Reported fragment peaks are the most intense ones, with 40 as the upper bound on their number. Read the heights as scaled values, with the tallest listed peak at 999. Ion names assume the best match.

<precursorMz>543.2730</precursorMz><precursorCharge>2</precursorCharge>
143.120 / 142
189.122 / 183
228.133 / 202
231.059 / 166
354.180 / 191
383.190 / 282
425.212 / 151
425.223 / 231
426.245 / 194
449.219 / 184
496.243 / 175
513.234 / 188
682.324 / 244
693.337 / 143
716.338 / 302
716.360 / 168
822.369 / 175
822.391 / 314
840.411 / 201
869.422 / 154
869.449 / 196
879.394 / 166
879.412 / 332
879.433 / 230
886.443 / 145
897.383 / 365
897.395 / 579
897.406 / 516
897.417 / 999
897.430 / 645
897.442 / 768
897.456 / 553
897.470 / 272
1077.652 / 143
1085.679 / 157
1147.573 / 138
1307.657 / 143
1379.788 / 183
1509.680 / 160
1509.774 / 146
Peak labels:
189.122 → y2 +LG
682.324 → b8
840.411 → b10 +TG
897.417 → b11 +G
228.133 → y3-H2O
822.391 → b10-H2O
879.412 → b11-H2O
869.422 → a11
354.180 → internal PAGGA
425.212 → internal PAGGAA
Assignment: WPAGGAAATGGLG
Reliability: very likely
Monoisotopic mass: 1084.5302 Da
Taxon: Homo sapiens
Measured neutral mass: 1084.531 Da

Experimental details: Sample origin: Homo sapiens. Experimental condition: run type: fraction series; strain: IHW09090; material: HLA-homozygous B lymphoblastoid cells; medium: RPMI with 15% fetal bovine serum and sodium pyruvate; extract: HLA-DQ-bound peptides (SPVL3 antibody affinity eluate); fraction: RP-HPLC fraction 20. Sample preparation did not include digestion with a protease. Which instrument? TripleTOF 5600.